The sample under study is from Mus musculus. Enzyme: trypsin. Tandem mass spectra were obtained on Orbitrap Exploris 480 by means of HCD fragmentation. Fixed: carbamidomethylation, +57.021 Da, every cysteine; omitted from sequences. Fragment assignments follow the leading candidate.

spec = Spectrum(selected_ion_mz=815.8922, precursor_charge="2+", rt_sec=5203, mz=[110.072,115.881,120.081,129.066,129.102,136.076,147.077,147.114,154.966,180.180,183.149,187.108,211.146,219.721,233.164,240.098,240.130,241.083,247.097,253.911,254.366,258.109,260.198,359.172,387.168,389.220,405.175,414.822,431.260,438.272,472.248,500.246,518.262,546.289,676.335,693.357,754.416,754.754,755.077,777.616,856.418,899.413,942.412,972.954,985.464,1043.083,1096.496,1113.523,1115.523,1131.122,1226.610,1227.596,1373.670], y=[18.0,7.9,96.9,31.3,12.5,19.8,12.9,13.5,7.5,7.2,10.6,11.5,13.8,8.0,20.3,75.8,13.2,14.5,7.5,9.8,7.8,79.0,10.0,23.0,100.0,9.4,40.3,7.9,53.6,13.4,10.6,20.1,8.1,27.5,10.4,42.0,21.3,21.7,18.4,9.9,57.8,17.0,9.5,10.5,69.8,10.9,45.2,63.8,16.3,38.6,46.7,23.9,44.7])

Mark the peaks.
- imm(F), 120.081
- y(1)-H2O, 129.102
- imm(Y), 136.076
- y(1), 147.114
- b(2)-H2O, 240.098
- b(2)-NH3, 241.083
- b(2), 258.109
- y(2), 260.198
- b(3)-H2O, 387.168
- internal QFL, 389.220
- b(3), 405.175
- y(4), 431.260
- b(4)-H2O, 500.246
- b(4), 518.262
- y(5), 546.289
- y(6)-NH3, 676.335
- y(6), 693.357
- y(7), 856.418
- y(8), 985.464
- y(9)-NH3, 1096.496
- y(9), 1113.523
- y(10), 1226.610
- y(11), 1373.670

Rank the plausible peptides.
EQFLQEYFDGNLK
Confidence: 99%

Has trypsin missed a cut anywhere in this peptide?
There are none.

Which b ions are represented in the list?
b2, b3 and b4.